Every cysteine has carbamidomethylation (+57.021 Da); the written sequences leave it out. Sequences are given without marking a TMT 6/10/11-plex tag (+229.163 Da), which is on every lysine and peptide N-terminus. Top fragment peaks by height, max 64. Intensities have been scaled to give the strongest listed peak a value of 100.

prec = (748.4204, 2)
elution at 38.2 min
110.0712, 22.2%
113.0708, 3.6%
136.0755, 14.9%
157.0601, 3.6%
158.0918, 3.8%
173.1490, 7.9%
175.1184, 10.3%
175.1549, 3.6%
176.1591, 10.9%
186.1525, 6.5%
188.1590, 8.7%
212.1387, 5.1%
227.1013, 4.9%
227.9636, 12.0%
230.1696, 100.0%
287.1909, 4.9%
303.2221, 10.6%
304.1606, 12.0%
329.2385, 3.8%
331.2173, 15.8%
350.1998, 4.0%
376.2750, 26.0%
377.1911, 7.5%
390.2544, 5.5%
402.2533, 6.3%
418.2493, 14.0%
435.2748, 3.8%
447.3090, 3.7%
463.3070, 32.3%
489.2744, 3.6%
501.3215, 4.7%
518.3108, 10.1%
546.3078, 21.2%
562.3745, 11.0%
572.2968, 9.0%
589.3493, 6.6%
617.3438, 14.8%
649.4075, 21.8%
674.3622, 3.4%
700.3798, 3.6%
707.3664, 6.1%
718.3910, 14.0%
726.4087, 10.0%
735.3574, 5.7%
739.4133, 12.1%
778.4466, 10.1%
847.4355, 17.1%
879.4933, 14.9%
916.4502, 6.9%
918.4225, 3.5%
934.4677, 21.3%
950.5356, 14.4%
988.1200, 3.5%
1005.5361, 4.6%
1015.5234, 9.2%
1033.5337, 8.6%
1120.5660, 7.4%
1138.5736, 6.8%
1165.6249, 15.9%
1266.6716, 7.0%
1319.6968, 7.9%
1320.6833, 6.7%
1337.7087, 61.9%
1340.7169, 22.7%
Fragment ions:
230.1696	whole tag
303.2221	a1
331.2173	b1
376.2750	y1
390.2544	a2
418.2493	b2
463.3070	y2
518.3108	a3
546.3078	b3
562.3745	y3
589.3493	a4
617.3438	b4
649.4075	y4
700.3798	b5-H2O
718.3910	b5
739.4133	precursor-H2O++
778.4466	y5
847.4355	b6
879.4933	y6
916.4502	b7-H2O
934.4677	b7
950.5356	y7
1005.5361	a8
1015.5234	b8-H2O
1033.5337	b8
1120.5660	b9
1165.6249	y9
Hits:
1. TSQATESVSK [secure]
Mods: only the fixed ones
Elemental formula: C57[13C]8H112N14[15N]2O23
Precursor error: -2.2 ppm
Share of listed intensity explained: 58%
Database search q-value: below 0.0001
Residues the ladder does not order: none

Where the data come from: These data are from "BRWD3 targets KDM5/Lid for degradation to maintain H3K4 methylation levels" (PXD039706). Origin (species): Drosophila melanogaster. Conditions of this sample: material: embryos; time: 18-24 h after egg laying; extract: anti-HA immunoprecipitation; mixed conditions: BRWD3-HA IP and Oregon-R control IP, 3 replicates each. enzyme=trypsin. Acquisition: HCD on Orbitrap Fusion.